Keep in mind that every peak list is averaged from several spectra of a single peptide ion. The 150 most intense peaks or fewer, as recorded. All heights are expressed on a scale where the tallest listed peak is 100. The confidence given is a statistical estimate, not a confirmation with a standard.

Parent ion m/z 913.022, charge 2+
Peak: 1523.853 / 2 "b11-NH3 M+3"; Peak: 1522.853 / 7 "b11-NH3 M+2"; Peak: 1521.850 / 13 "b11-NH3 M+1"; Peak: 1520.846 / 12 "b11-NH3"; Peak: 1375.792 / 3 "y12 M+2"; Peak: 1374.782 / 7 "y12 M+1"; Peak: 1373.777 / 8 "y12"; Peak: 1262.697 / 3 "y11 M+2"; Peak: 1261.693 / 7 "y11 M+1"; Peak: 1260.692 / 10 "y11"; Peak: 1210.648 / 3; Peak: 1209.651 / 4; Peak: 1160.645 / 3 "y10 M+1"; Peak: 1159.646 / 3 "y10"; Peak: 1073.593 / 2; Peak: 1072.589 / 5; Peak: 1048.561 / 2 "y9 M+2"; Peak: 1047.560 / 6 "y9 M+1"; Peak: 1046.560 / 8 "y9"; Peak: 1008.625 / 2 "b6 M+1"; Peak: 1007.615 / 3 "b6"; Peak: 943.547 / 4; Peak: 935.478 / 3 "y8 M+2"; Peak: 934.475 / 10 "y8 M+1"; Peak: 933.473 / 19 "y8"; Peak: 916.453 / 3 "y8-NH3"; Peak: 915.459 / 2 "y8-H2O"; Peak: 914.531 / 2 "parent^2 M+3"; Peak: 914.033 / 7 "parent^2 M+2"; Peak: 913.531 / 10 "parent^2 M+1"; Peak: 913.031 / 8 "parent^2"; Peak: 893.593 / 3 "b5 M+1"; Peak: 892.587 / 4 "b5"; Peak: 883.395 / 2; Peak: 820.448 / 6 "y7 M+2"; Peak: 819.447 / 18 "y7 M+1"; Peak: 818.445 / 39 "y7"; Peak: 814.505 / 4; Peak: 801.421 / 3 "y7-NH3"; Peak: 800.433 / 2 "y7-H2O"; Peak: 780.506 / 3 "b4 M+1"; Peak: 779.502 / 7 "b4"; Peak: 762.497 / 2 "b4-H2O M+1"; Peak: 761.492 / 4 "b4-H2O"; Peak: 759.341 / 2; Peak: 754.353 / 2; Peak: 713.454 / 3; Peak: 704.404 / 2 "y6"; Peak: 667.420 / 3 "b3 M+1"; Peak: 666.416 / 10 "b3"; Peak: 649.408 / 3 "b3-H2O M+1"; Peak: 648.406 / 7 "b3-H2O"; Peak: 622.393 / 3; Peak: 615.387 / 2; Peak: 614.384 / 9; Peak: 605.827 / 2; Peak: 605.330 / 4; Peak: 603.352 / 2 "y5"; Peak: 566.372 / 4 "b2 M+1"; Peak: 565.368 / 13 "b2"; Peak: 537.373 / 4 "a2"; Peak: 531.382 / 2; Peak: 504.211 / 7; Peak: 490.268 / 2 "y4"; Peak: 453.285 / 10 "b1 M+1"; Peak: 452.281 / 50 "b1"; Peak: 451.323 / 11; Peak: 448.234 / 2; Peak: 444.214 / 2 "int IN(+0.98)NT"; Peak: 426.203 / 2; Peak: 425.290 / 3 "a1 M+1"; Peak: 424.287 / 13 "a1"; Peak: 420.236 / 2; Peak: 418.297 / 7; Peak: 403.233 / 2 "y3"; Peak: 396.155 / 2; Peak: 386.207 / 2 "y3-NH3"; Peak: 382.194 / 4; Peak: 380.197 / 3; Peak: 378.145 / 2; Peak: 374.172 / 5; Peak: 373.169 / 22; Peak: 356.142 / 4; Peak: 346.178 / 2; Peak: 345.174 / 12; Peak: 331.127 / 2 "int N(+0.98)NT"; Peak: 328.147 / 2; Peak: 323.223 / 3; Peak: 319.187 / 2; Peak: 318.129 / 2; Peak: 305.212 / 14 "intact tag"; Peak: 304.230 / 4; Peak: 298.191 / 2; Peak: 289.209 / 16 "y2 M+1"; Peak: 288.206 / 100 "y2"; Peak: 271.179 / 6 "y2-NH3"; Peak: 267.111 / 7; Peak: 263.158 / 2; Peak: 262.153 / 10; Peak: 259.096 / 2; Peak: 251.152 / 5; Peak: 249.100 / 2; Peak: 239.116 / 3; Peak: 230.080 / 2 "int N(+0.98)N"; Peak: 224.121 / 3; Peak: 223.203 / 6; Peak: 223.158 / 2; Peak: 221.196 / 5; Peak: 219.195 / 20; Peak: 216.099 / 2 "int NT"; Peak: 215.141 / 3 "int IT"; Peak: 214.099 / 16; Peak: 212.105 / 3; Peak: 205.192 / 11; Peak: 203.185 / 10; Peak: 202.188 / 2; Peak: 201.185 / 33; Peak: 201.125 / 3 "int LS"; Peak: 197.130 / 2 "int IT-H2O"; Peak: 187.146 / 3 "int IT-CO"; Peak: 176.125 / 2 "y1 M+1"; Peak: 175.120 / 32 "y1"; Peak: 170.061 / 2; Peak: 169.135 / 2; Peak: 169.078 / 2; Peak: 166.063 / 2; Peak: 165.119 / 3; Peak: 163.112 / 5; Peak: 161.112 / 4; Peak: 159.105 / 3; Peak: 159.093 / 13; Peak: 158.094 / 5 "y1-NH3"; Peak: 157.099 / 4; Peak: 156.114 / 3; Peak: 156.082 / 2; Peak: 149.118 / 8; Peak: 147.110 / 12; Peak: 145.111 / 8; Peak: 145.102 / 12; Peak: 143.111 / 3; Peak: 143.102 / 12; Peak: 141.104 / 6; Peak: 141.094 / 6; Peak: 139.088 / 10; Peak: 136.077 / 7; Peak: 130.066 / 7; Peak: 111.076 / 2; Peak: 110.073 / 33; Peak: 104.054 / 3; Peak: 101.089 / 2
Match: (+304.21)-FITIIN(+0.98)NTLSDIR
Match probability: 99%
Modified residues: an iTRAQ 8-plex tag on the N-terminus and deamidation on N6
Bonds covered: 12 of 12
Species: Escherichia coli
Order taken from the database: none

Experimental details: Sample organism: Escherichia coli. Method used for fragmentation: HCD.